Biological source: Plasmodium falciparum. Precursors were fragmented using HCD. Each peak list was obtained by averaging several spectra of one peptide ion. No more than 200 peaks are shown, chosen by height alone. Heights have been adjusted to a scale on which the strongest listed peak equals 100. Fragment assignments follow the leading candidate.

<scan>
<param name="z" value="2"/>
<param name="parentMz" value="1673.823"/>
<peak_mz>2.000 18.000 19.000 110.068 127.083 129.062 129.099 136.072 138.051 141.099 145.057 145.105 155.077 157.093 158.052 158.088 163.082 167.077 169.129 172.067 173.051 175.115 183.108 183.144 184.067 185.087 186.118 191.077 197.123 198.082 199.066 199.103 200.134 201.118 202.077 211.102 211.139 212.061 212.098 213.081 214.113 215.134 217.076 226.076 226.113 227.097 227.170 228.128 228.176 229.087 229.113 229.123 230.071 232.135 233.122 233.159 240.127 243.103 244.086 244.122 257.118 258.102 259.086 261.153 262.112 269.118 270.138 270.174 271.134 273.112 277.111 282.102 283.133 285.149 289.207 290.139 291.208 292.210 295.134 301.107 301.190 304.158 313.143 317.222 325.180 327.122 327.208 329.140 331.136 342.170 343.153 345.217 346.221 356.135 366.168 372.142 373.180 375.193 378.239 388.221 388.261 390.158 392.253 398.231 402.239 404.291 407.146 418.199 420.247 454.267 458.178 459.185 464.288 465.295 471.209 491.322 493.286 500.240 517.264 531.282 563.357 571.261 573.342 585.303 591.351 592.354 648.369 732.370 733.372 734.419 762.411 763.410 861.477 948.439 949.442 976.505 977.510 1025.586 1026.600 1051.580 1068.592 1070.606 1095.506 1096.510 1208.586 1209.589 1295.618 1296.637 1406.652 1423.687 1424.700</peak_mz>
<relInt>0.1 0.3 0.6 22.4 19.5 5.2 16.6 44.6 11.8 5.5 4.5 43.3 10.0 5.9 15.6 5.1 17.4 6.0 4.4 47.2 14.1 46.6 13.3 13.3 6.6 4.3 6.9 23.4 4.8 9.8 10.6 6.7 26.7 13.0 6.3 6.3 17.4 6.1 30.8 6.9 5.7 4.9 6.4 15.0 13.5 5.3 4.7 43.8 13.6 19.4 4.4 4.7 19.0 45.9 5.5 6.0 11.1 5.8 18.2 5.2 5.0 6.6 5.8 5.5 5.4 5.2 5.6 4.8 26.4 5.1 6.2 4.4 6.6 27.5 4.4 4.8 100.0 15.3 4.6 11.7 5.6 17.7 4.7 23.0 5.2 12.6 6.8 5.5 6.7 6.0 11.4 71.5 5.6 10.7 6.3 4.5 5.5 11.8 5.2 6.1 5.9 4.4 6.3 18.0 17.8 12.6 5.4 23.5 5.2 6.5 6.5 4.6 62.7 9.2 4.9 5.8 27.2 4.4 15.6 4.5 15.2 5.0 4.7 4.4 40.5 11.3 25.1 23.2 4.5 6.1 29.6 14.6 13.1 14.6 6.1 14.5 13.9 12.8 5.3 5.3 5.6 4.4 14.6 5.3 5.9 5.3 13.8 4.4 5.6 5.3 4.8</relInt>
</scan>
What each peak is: {"136.072": "Imm-Y", "145.105": "cleaved tag", "158.088": "y1-17", "175.115": "y1", "232.135": "b1", "271.134": "int VGN", "304.158": "int FVG", "317.222": "a2", "327.208": "b2-18", "329.140": "int NVD", "331.136": "int C[+57.0215]GL", "345.217": "b2", "346.221": "b2 13C", "356.135": "int PEE", "398.231": "int GLIN", "402.239": "y3", "418.199": "int FVGN", "464.288": "a3", "465.295": "a3 13C", "563.357": "a4", "573.342": "b4-18", "591.351": "b4", "592.354": "b4 13C", "648.369": "b5", "732.370": "y6", "733.372": "y6 13C", "734.419": "a6", "762.411": "b6", "763.410": "b6 13C", "861.477": "b7", "948.439": "y8", "949.442": "y8 13C", "976.505": "b8", "977.510": "b8 13C", "1095.506": "y9", "1096.510": "y9 13C", "1208.586": "y10", "1209.589": "y10 13C", "1295.618": "y11", "1296.637": "y11 13C", "1406.652": "y12-17", "1423.687": "y12", "1424.700": "y12 13C"}
Candidate peptides: {"[+144.1021]-SIFVGNVDYSTQPEELQSLFSEC[+57.0215]GLINR": "firm"}
Modifications: an iTRAQ 4-plex tag on the N-terminus and carbamidomethylation on C23; Formula: C144[13C]3H228N37[15N]O49S; Calculated monoisotopic mass: 3345.6309 Da